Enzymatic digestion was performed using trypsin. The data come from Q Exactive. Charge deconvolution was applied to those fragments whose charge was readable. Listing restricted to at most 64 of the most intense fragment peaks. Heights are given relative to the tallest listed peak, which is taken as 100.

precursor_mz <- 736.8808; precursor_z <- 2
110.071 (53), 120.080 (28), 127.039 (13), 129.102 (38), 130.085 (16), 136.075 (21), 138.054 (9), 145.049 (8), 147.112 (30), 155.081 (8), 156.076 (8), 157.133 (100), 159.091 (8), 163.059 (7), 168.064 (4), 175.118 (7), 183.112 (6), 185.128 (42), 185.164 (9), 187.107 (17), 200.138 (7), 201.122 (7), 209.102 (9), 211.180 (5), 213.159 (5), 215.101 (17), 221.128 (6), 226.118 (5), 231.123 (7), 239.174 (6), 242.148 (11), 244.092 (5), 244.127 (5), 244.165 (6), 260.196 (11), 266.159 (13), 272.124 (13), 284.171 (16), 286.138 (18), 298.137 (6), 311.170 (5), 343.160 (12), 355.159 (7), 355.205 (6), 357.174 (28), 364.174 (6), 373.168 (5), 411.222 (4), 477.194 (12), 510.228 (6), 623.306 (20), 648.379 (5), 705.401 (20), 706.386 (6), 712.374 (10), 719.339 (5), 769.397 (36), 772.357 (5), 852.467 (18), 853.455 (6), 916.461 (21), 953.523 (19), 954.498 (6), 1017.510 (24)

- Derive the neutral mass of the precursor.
  Neutral mass = 2 × (m/z − 1.00728) = 1471.747 Da.

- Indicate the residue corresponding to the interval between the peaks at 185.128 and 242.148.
  Observed difference: 57.020. Matching residue: glycine (G). Residue mass: 57.021.

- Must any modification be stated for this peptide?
  Yes, this peptide has oxidation on M10.

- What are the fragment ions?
  147.112 y1 +K
284.171 y2 +H
355.205 y3 +A
712.374 y6 +PM(+15.99)L
769.397 y7 +G
916.461 y8 +F
1017.510 y9 +T
185.128 b2 +AI
242.148 b3 +G
357.174 b4 +D
129.102 y1-H2O
130.085 y1-NH3
266.159 y2-H2O
648.379 y6-CH4SO
705.401 y7-CH4SO
852.467 y8-CH4SO
157.133 a2
155.081 GP internal
183.112 VT-H2O internal
187.107 DV-CO internal
201.122 VT internal
209.102 AH internal
215.101 DV internal
272.124 GDV internal
286.138 IGD internal
373.168 GDVT internal
110.071 immonium H
120.080 immonium F

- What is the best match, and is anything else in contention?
  AIGDVTFGPM(+15.99)LAHK (confidence 0.90); or AIGDVTFGP(+15.99)MLAHK (confidence 0.05)
The doubt is over which residue is modified.

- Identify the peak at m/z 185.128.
  Identity of m/z 185.128: b2 - the first 2 residues (AI), charge 1+.

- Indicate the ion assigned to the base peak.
  Ion a2 is the peak at m/z 157.133: the first 2 residues (AI), charge 1+, minus CO.